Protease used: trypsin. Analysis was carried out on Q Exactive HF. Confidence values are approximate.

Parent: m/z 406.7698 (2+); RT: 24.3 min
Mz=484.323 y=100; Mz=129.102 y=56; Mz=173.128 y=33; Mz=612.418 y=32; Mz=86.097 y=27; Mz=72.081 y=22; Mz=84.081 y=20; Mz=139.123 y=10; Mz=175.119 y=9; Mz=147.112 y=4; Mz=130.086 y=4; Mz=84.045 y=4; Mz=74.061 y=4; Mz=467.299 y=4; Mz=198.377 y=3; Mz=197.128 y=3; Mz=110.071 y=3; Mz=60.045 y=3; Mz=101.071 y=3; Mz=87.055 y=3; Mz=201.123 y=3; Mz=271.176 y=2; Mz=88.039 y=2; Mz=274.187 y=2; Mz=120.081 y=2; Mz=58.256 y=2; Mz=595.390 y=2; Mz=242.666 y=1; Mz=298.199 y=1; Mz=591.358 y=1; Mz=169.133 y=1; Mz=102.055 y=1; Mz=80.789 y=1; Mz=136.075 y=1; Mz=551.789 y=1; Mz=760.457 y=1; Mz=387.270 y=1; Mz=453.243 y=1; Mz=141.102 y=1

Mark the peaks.
mz,ion
484.32,y(4)
173.13,a(2)
612.42,y(5)
86.10,Imm-L/I
72.08,Imm-V
84.08,Imm-K-NH3
175.12,y(1)
467.30,y(4)-NH3
197.13,int PV
60.05,a(1)
201.12,b(2)
271.18,y(2)-NH3
595.39,y(5)-NH3
242.67,y(4) 2+
298.20,y(5)-NH3 2+
169.13,int PV-CO
387.27,y(3)

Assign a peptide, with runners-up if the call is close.
SIKPVIR, highly likely